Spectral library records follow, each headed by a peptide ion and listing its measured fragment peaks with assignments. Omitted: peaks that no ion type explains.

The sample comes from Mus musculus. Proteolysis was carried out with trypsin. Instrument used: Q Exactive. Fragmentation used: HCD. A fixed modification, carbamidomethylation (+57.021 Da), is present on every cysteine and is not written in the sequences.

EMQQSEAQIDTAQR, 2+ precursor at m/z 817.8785
371.1393 45 b3-18
475.2670 47 y4
590.2895 55 y5
703.3776 100 y6
831.4329 44 y7
902.4803 90 y8
1031.5123 43 y9
1118.5465 96 y10
Reliability: near certain

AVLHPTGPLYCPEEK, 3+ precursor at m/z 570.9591
129.1028 10 y1-18
133.0432 12 immonium C(cam)
136.0763 86 immonium Y
143.1183 9 a2
147.1134 10 y1
171.1131 10 b2
181.0967 5 int(PT-18)
199.1082 5 int(PT)
227.1031 9 int(PE)
251.1510 11 int(LH)
258.1442 29 y2-18
276.1566 32 y2
324.1010 6 int(YC)
356.1441 26 int(PEE)
387.1339 6 int(CPE)
387.2210 7 b8^2
393.2621 10 a4
421.2562 45 b4
484.2390 6 y4-18
502.2523 93 y4
662.2827 54 y5
676.3799 100 b7
705.3243 9 y12-18^2
825.3421 74 y6
886.5151 56 b9
938.4395 14 y7
1049.5845 10 b10
Reliability: near certain